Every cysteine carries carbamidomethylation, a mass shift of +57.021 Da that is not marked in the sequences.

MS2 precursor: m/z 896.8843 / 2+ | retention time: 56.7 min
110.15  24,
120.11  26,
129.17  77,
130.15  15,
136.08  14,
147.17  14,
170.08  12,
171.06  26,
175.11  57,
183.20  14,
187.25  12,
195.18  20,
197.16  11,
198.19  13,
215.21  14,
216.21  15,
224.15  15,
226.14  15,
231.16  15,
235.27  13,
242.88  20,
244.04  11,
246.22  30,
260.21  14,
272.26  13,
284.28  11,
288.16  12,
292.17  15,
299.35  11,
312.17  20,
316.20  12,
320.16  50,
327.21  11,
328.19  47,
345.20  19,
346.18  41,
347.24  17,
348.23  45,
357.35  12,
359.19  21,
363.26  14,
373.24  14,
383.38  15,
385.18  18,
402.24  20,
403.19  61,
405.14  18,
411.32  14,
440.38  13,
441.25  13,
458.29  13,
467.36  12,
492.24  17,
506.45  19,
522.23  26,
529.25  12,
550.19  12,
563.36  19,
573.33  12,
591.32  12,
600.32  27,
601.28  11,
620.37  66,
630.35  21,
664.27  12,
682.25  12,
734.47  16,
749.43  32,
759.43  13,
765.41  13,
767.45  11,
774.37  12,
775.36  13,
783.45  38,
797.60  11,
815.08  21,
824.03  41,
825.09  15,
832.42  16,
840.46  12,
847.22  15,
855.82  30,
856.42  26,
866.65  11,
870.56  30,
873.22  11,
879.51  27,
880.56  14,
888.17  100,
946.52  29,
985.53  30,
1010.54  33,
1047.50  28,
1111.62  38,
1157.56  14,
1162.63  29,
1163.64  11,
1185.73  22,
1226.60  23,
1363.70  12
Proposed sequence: QSM(+15.99)GFDTNM(+15.99)EGGFLAR
Estimated confidence: 99%
Mass error: -0.9 ppm
Matched intensity: 36%
Cleavages seen: 12 of 15
Measured neutral mass: 1791.754 Da
Annotation: precursor-H2O^2+ at 888.17, y(6) at 620.37, b(4)-NH3 at 403.19, y(1) at 175.11, y(15)-H2O^2+ at 824.03, b(3)-NH3 at 346.18, y(10) at 1111.62, b(7) at 783.45, y(9) at 1010.54, y(7) at 749.43, y(2) at 246.22, Imm-F at 120.11, y(11) at 1226.60, y(3) at 359.19, b(4)-H2O at 402.24, b(3)-H2O at 345.20, y(5) at 563.36, y(4) at 506.45, b(2) at 216.21, b(3) at 363.26, b(2)-H2O at 198.19, b(7)-H2O at 765.41, b(6)-H2O at 664.27, b(6) at 682.25, b(5)-NH3 at 550.19

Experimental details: Digested with trypsin. Measurements were performed with Orbitrap Fusion Lumos as the instrument. The fragment scans are low resolution (about ±0.5 m/z).